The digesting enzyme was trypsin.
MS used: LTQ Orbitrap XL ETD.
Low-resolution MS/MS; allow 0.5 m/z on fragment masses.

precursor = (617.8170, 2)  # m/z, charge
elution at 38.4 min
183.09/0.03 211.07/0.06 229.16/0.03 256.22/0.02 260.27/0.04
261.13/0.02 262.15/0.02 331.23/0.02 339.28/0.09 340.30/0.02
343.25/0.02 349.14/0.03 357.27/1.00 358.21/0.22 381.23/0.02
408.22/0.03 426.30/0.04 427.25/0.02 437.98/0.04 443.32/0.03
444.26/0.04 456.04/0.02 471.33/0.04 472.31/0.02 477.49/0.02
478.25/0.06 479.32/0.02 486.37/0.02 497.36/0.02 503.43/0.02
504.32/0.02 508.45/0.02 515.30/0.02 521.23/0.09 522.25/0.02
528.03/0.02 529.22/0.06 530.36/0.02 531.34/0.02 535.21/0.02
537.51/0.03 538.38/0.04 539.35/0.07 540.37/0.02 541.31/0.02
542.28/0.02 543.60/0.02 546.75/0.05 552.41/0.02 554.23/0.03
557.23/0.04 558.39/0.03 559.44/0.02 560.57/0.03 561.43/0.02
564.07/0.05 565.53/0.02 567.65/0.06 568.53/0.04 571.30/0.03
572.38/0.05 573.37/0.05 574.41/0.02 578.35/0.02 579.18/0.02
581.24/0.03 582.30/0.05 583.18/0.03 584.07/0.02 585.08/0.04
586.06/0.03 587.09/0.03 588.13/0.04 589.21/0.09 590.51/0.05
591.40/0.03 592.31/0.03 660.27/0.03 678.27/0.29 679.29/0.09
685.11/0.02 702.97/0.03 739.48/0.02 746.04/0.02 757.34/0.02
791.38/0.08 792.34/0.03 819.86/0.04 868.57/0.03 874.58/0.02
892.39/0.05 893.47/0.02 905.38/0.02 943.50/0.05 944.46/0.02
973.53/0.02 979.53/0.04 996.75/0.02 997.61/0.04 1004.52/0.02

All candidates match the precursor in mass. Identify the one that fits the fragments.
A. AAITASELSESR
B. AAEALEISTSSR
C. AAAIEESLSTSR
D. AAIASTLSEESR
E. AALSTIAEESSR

E; AALSTIAEESSR. Series b and y, matched ions: 11 for A, 10 for B, 6 for C, 7 for D and 16 for E.

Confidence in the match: 99%
Ions assigned:
y2: 262.15
y3: 349.14
y4: 478.25
y6: 678.27
y7: 791.38
y8: 892.39
y9: 979.53
b3: 256.22
b5: 444.26
b6: 557.23
b8: 757.34
b10: 973.53
y5-H2O: 589.21
y6-H2O: 660.27
b5-H2O: 426.30
b6-H2O: 539.35
y4 isotope: 479.32
b6-H2O isotope: 540.37
y6 isotope: 679.29
y7 isotope: 792.34
y8 isotope: 893.47